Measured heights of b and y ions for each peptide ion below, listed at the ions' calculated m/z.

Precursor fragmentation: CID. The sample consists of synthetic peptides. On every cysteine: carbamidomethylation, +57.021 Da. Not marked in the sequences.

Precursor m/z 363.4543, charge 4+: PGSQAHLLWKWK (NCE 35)
147.113 7 y1
154.434 1 y3^3
155.081 6 b2
167.100 1 y2^2
216.460 3 y4^3
231.147 3 y3^2
242.114 4 b3
254.155 1 y5^3
289.638 34 b6^2
324.187 9 y4^2
333.192 59 y2
337.536 33 y7^3
346.180 45 b7^2
370.172 14 b4
373.542 4 b10^3
380.729 9 y5^2
402.722 30 b8^2
403.901 5 y9^3
432.912 37 y10^3
435.568 12 b11^3
437.271 43 y6^2
441.209 60 b5
451.919 100 y11^3
461.287 21 y3
495.761 23 b9^2
505.800 59 y7^2
541.319 39 y8^2
559.809 7 b10^2
578.268 13 b6
605.348 27 y9^2
647.366 20 y4
652.849 1 b11^2
691.352 8 b7
760.450 5 y5
804.436 14 b8
873.535 3 y6
990.516 2 b9
1010.593 1 y7
1081.630 1 y8

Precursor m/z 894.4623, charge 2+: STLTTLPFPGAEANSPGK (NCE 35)
301.187 1 y3
302.171 1 b3
388.219 1 y4
403.219 1 b4
464.230 1 y10^2
502.262 1 y5
504.266 1 b5
537.764 1 y11^2
573.299 1 y6
586.291 1 y12^2
617.350 8 b6
642.833 2 y13^2
693.357 1 y14^2
702.342 1 y7
714.403 1 b7
743.880 2 y15^2
773.379 1 y8
800.422 2 y16^2
830.400 1 y9
861.472 2 b8
927.453 15 y10
958.524 1 b9
1015.546 1 b10
1074.521 2 y11
1086.583 1 b11
1171.574 100 y12
1215.626 1 b12
1284.658 6 y13
1286.663 1 b13
1385.706 3 y14
1400.706 1 b14
1486.754 1 y15
1487.738 2 b15
1584.790 1 b16
1599.838 1 y16
1641.812 1 b17

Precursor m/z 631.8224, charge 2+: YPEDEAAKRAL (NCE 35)
203.139 1 y2
261.123 6 b2
315.208 1 y6^2
359.240 12 y3
379.730 3 y7^2
390.166 6 b3
437.243 6 y8^2
452.706 1 b8^2
487.335 8 y4
501.764 21 y9^2
505.193 20 b4
530.757 14 b9^2
550.291 100 y10^2
558.372 11 y5
566.275 14 b10^2
629.409 1 y6
634.235 1 b5
705.273 3 b6
758.452 24 y7
776.310 3 b7
873.479 21 y8
904.405 3 b8
1002.521 15 y9
1060.506 1 b9
1099.574 3 y10
1131.543 1 b10